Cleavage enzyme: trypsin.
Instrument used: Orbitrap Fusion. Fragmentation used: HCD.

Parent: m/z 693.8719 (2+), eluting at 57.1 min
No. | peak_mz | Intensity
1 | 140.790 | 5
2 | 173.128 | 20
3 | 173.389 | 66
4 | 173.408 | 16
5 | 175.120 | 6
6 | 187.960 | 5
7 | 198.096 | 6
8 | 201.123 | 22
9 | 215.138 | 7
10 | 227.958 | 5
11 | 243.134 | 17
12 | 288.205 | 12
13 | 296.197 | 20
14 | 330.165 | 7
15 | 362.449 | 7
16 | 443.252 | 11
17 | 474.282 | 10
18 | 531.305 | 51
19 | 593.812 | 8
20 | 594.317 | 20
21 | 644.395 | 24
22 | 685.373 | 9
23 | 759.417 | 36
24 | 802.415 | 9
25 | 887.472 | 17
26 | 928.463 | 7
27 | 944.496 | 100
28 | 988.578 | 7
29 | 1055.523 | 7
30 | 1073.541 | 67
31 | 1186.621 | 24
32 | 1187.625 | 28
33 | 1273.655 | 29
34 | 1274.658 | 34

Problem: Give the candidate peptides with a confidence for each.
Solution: ISLEGQDIGWLR
Chance of being right: 0.99

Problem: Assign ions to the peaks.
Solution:
- a(2), 173.128
- y(1), 175.120
- b(2), 201.123
- int. LE-CO, 215.138
- int. LE, 243.134
- y(2), 288.205
- b(3)-H2O, 296.197
- int. SLE, 330.165
- b(4), 443.252
- y(3), 474.282
- y(4), 531.305
- y(10) 2+, 593.812
- y(5), 644.395
- y(6), 759.417
- y(7), 887.472
- y(8), 944.496
- y(9)-H2O, 1055.523
- y(9), 1073.541
- y(10), 1186.621
- y(10) isotope, 1187.625
- y(11), 1273.655
- y(11) isotope, 1274.658

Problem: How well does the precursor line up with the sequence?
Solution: Taking 693.8724 as the calculated m/z, the error equals -0.8 ppm.

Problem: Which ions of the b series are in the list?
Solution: b2 and b4.

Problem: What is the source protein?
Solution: TIGR04255 family protein (FEAC_19840, A0A0D8FTJ7), residues 196 to 207.

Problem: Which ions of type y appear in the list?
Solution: y1, y2, y3, y4, y5, y6, y7, y8, y9, y10 and y11.